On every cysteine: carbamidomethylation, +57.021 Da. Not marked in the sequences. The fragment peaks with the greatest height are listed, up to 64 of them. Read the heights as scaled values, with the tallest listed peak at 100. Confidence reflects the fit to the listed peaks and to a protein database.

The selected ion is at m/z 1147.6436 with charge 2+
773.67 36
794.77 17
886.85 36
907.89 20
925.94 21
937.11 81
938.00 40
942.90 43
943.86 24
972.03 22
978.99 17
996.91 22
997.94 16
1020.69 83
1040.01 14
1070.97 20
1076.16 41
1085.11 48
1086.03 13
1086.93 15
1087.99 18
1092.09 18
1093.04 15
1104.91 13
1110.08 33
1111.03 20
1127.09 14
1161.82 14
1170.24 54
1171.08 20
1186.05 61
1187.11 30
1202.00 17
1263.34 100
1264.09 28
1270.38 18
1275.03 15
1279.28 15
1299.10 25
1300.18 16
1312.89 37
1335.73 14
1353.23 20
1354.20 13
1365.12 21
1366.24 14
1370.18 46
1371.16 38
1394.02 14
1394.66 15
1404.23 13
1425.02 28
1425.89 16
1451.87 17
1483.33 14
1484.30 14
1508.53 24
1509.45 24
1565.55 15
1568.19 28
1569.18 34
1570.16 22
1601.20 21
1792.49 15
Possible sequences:
* TIQNLEIIAIDQPNNIMLIK, probability 90%
Molecular formula: C102H176N26O31S; Calculated monoisotopic mass: 2293.2716 Da; Explained intensity: 33%; Backbone bonds with an ion: 6 of 19; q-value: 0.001; Stretches of unproven order: T1-I7, P13-K20
Explained peaks: [(794.77, "b7-H2O"), (907.89, "b8-H2O"), (925.94, "b8"), (942.90, "y8"), (943.86, "y8 13C"), (978.99, "b9-H2O"), (996.91, "b9"), (997.94, "b9 13C"), (1070.97, "y9"), (1092.09, "b10-H2O"), (1093.04, "b10-H2O 13C"), (1110.08, "b10"), (1111.03, "b10 13C"), (1186.05, "y10"), (1187.11, "y10 13C"), (1299.10, "y11"), (1300.18, "y11 13C"), (1353.23, "b12"), (1354.20, "b12 13C"), (1370.18, "y12"), (1371.16, "y12 13C"), (1483.33, "y13"), (1484.30, "y13 13C")]

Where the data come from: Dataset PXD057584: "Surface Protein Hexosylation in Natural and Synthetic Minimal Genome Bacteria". Species in the dataset: Mycoplasmoides genitalium G37 and Mycoplasma mycoides subsp. capri str. GM12. Conditions of this sample: strain: JCVI-Syn3A; material: membrane-enriched cell fraction; genotype: synthetic minimal genome; medium: SP4 medium with 3 mg/mL maltose; time: stationary phase; extract: trypsin/Lys-C digest, C18 cleanup. Proteins were proteolysed with trypsin. Run on LTQ Orbitrap Velos Pro. Low-resolution MS/MS; allow 0.5 m/z on fragment masses.